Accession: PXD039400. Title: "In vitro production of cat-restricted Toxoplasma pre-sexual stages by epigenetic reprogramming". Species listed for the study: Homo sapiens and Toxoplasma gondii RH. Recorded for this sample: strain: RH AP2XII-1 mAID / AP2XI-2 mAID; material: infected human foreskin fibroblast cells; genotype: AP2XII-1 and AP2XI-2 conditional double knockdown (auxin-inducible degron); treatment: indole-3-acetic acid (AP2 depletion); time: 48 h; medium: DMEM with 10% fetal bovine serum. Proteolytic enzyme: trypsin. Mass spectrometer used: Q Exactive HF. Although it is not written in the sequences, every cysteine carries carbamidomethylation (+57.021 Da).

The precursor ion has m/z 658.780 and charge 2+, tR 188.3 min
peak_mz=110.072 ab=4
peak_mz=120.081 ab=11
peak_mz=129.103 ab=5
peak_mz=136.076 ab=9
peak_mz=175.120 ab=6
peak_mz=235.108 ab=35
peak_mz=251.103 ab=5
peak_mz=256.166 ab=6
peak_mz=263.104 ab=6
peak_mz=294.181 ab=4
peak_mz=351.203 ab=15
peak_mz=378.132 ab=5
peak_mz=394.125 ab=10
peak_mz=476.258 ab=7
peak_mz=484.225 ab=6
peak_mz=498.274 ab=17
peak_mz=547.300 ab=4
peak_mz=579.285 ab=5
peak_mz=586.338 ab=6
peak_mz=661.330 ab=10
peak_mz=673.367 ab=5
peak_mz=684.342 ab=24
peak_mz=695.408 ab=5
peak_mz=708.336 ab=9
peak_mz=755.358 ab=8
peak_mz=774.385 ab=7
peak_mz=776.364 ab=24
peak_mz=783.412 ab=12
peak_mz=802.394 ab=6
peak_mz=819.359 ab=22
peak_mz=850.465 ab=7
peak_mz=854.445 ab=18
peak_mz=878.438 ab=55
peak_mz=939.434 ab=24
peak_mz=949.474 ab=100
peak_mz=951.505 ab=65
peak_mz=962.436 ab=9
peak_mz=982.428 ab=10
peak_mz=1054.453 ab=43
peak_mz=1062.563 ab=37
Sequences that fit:
  DFDYDYFGFK	firm
Modified residues: none
Formula: C65H77N11O19
Theoretical neutral mass: 1315.5397 Da
Backbone bonds with an ion: 7 of 9
Taxon: Toxoplasma gondii
Precursor neutral mass: 1315.545 Da
Order not shown by the fragments: D1-F2, F9-K10
Matched peaks:
m/z 120.081: F immonium
m/z 129.103: y(1)-H2O
m/z 136.076: Y immonium
m/z 235.108: a(2)
m/z 263.104: b(2)
m/z 294.181: y(2)
m/z 351.203: y(3)
m/z 378.132: b(3)
m/z 394.125: int(DYD)
m/z 498.274: y(4)
m/z 661.330: y(5)
m/z 776.364: y(6)
m/z 939.434: y(7)
m/z 1054.453: y(8)